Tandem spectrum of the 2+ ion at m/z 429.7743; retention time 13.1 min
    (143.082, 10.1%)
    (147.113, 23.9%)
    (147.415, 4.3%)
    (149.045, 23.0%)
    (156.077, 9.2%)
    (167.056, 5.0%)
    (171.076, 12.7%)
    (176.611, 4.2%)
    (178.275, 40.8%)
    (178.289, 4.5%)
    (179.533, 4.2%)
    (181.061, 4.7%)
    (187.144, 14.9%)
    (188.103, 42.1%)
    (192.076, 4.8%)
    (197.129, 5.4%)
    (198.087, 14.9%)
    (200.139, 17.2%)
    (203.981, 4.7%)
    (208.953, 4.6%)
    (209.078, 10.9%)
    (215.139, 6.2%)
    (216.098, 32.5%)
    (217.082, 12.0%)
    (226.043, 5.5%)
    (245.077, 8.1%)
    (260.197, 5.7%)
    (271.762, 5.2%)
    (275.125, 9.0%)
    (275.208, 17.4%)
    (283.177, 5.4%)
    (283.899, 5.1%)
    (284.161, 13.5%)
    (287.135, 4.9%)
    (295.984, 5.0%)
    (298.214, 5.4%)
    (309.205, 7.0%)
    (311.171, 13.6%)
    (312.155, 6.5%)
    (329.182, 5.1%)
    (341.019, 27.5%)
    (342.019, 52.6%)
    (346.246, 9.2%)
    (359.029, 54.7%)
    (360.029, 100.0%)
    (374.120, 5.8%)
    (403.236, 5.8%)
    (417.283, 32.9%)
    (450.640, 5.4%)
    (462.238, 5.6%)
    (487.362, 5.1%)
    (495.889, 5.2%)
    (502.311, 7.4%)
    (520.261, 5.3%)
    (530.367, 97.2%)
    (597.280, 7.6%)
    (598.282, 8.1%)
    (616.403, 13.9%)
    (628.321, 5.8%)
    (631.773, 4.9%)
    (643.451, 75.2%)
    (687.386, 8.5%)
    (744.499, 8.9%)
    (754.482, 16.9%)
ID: NTLLAAKK (0.50); alternatively NTIIAAKK (0.50)
The sequence fits with Ile and with Leu.
Measured neutral mass: 857.534 Da
Labelled peaks (best match): y(5) at 530.37, y(6) at 643.45, a(2) at 188.10, y(4) at 417.28, b(2) at 216.10, y(1) at 147.11, y(2) at 275.21, b(2)-H2O at 198.09, b(3)-H2O at 311.17, y(3) at 346.25, y(7) at 744.50, b(3)-NH3 at 312.16, internal-LLA at 298.21, b(3) at 329.18

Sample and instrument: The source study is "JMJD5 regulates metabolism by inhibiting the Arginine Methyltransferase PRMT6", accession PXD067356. Species listed for the study: Homo sapiens and Mus musculus. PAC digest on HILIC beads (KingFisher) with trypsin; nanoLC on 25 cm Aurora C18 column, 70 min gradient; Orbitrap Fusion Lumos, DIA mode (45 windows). Enzyme used for proteolysis: trypsin. Data were collected with HCD fragmentation on Orbitrap Fusion Lumos.